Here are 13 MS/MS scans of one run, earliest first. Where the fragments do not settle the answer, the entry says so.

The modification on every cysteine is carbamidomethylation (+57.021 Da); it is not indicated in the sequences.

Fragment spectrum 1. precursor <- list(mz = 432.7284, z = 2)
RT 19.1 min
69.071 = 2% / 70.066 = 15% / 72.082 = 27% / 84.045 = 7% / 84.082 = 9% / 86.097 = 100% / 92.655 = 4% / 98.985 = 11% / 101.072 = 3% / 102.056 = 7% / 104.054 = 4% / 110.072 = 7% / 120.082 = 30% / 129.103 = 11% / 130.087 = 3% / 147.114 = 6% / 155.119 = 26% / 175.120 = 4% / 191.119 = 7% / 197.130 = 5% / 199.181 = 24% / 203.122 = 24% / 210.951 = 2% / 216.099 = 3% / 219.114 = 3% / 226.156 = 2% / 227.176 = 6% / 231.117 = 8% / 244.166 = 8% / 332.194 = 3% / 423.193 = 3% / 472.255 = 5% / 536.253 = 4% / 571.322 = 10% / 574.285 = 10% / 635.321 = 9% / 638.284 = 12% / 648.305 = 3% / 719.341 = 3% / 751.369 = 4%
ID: ILSQM[+15.9949]EK
P(correct): 60%
Ions assigned: {"y1": 147.11, "y3": 423.19, "y5": 638.28, "y6": 751.37, "b2": 227.18, "y1-H2O": 129.10, "y1-NH3": 130.09, "y5-CH4SO": 574.29, "a2": 199.18, "Imm-E-H2O": 84.05, "Imm-K-NH3": 84.08, "Imm-L/I": 86.10, "Imm-Q": 101.07, "Imm-E": 102.06, "Imm-M": 104.05}

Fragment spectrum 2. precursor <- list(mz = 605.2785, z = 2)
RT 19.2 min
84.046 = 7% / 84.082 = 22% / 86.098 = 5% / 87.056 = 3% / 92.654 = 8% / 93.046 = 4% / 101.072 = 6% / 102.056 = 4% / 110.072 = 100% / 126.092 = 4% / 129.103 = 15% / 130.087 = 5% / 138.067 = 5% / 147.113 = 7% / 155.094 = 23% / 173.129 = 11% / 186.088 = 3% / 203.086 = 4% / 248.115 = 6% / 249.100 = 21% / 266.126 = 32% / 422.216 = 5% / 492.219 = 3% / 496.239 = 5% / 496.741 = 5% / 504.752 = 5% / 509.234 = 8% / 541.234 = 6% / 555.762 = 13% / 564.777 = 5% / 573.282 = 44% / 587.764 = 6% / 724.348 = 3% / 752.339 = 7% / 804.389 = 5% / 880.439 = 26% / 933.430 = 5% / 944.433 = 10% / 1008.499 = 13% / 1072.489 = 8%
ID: HAGM[+15.9949]M[+15.9949]ERAFK
P(correct): 40%
Ions assigned: {"y1": 147.11, "y7": 944.43, "y9": 1072.49, "b3": 266.13, "y1-H2O": 129.10, "y1-NH3": 130.09, "y7-CH4SO": 880.44, "y8-H2O^2+": 492.22, "y9-CH4SO": 1008.50, "b3-H2O": 248.12, "p-CH4SO^2+": 573.28, "Imm-E-H2O": 84.05, "Imm-K-NH3": 84.08, "Imm-E": 102.06, "Imm-H": 110.07}

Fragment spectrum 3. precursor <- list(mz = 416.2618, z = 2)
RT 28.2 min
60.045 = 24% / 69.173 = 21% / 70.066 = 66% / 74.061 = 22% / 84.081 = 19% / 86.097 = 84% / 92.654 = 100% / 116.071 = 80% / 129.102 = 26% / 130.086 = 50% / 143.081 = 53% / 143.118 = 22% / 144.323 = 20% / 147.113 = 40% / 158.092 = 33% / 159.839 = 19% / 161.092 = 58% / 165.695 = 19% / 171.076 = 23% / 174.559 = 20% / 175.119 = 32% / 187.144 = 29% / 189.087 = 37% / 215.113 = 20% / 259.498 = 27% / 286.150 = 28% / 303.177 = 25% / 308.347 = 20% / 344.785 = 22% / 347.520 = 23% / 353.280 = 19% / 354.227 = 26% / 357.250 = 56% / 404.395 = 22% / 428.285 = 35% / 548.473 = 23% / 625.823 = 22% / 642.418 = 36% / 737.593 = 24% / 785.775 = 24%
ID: not identified

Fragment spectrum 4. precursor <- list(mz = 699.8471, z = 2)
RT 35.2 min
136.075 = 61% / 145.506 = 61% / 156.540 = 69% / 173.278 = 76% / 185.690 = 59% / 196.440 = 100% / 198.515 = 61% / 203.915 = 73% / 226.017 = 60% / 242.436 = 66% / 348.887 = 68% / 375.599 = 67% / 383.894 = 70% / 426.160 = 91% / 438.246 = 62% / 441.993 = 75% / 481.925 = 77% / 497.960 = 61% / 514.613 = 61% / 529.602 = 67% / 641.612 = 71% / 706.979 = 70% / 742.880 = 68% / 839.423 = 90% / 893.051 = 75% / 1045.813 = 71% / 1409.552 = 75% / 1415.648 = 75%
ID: unknown

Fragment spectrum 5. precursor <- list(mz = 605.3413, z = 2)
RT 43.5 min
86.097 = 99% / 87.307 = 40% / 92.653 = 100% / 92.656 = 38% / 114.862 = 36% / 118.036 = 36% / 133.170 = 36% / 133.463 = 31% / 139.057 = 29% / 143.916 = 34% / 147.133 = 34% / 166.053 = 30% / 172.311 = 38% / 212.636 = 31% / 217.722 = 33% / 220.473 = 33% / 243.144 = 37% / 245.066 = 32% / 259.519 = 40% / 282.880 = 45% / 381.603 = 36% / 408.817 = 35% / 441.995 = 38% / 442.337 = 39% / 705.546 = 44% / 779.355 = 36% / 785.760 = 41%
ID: not identified

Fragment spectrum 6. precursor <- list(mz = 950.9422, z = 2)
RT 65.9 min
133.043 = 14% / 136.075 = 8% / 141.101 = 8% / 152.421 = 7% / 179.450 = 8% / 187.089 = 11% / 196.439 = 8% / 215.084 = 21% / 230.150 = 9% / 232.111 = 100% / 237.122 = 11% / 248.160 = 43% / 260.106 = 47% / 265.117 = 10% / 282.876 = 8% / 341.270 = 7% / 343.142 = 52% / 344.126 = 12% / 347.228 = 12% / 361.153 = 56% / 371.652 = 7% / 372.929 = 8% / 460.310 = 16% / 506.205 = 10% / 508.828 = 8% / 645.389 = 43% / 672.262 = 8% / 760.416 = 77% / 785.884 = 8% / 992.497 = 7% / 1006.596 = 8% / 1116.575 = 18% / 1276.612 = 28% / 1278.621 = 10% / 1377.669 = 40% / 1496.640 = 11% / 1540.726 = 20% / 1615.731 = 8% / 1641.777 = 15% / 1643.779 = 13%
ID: unidentified

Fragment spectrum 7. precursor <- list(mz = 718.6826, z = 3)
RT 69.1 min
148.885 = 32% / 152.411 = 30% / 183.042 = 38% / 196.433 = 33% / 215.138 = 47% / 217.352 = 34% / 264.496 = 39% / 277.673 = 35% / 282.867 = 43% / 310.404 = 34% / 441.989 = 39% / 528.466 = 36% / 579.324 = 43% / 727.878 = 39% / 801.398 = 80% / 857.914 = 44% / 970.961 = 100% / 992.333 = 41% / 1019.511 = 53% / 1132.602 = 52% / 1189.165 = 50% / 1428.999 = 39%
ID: unknown

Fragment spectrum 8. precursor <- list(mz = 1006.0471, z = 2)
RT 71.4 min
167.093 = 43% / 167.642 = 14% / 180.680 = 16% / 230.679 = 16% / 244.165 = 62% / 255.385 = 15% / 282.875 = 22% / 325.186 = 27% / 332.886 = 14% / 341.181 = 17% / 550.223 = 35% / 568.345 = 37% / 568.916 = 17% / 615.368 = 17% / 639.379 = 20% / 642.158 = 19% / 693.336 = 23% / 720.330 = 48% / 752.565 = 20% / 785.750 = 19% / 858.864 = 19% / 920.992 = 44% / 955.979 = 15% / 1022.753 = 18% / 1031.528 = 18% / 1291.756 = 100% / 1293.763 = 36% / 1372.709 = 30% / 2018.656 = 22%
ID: EVFLACPSGRRPRGRPR
P(correct): 60%
Ions assigned: {"y11": 1291.76, "b6": 720.33}

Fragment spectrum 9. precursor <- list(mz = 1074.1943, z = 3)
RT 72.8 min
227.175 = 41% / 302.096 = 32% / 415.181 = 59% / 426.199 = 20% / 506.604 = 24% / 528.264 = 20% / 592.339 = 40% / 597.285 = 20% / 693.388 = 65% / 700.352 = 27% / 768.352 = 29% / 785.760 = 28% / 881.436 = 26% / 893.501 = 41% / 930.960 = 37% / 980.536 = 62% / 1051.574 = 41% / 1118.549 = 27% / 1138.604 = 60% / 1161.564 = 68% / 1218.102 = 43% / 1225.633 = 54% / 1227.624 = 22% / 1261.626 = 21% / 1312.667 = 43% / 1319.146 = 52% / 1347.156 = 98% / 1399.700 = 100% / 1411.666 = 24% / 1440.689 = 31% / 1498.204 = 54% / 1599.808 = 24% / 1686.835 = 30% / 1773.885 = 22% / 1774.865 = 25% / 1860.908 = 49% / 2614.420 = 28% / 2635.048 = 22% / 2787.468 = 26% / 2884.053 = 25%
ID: no confident match

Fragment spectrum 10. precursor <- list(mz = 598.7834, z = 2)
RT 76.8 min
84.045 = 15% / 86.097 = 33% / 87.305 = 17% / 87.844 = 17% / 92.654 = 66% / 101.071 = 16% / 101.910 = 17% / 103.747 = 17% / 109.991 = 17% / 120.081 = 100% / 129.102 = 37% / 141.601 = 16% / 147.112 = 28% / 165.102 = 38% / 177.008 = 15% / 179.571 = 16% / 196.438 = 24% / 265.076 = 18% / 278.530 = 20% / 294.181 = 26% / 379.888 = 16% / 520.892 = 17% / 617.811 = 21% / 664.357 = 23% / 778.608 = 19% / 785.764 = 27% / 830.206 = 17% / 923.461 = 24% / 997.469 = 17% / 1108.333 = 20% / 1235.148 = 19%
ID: unknown

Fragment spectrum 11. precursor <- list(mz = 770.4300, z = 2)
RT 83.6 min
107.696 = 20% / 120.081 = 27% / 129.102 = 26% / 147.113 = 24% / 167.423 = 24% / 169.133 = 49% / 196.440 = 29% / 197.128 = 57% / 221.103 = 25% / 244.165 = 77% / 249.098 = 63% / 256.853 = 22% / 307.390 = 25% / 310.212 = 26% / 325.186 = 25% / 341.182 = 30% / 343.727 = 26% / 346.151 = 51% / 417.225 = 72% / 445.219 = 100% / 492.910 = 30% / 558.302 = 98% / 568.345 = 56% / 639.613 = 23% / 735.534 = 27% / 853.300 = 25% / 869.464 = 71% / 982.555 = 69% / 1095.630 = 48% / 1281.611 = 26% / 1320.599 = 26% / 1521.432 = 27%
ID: no reliable match

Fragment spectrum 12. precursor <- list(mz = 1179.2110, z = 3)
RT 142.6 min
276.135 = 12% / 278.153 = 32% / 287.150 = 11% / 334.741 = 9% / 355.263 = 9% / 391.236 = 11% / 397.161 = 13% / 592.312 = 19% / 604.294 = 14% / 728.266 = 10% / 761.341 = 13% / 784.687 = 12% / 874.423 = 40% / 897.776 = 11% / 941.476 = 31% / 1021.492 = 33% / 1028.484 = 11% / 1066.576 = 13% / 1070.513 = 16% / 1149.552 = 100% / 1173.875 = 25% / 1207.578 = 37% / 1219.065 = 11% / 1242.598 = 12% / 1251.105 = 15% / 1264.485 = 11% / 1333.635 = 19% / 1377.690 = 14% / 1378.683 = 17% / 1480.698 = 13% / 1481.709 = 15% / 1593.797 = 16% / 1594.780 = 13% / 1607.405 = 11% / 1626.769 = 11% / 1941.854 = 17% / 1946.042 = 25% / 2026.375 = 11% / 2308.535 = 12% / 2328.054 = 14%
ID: none found

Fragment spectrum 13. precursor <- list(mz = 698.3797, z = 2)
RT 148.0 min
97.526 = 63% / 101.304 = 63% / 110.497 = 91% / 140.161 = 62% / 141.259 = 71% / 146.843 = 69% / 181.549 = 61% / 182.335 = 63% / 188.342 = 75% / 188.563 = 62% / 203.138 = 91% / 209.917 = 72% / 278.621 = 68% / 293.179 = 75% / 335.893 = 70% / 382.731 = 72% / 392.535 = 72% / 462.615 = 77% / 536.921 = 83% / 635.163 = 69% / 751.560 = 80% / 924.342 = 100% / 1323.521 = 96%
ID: YFAQEAISVLALA
P(correct): 60%
Ions assigned: {"y2": 203.14}

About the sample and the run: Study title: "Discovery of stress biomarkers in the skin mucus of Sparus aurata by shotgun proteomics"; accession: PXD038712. Origin (species): Sparus aurata. Conditions of this sample: material: skin mucus; treatment: hypoxia. Enzymatic digestion was performed using trypsin. The measurements were made on Q Exactive.